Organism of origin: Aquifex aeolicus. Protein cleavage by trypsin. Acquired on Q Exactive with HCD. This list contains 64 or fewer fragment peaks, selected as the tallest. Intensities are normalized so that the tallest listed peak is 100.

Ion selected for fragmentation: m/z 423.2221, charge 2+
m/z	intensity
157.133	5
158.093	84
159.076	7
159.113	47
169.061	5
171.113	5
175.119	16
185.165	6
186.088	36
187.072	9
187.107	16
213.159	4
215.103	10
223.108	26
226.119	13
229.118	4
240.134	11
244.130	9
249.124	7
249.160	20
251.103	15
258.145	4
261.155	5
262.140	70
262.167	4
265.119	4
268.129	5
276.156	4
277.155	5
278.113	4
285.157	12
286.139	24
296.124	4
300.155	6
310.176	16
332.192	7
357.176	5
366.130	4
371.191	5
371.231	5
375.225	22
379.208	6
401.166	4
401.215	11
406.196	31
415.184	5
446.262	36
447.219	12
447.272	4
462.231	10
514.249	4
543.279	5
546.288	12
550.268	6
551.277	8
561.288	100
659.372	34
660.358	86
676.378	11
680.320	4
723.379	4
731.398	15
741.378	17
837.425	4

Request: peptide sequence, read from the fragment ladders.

Precursor neutral mass is 844.430 Da (m/z 423.2221, charge state 2+).

Starting from water plus a proton (19.018), the y series reads from the C-terminus:
y2 262.140: +243.122 = tentatively D + K, or R + S, order unknown
y3 375.225: +113.085 = L/I
y4 446.262: +71.037 = A
y5 561.288: +115.026 = D
y6 660.358: +99.070 = V
y7 731.398: +71.040 = A
Subtract the last y ion from the whole peptide (MH+): 114.04 = N

The b-ion series, read from the N-terminus, with a start of 1.007 (one proton):
b2 186.088: +185.081 = tentatively A + N, or G + Q, order unknown
b3 285.157: +99.069 = V

Putting the steps together: NAVDAL<gap 243.122>. This is not a full sequence. Mass does not tell L from I, so L stands for either.

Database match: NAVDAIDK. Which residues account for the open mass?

- DK: calculated 243.122, observed 243.122
Total: 844.429 Da calculated, 844.430 Da from the precursor.

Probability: 99%
Peak labels: 262.140 [y2]; 375.225 [y3]; 446.262 [y4]; 561.288 [y5]; 660.358 [y6]; 731.398 [y7]; 186.088 [b2]; 285.157 [b3]; 244.130 [y2-H2O]; 543.279 [y5-H2O]; 169.061 [b2-NH3]; 268.129 [b3-NH3]; 158.093 [a2]; 159.076 [int. DA-CO]; 171.113 [int. AV]; 187.072 [int. DA]; 215.103 [int. VD]; 229.118 [int. ID]; 286.139 [int. AVD]; 300.155 [int. DAI]; 357.176 [int. AVDA]; 415.184 [int. DAID]
Probable co-eluting peptide: SVLVDANK (2+), giving 187.107 [b2]; 261.155 [y2]; 332.192 [y3]; 447.219 [y4]; 546.288 [y5]; 659.372 [y6]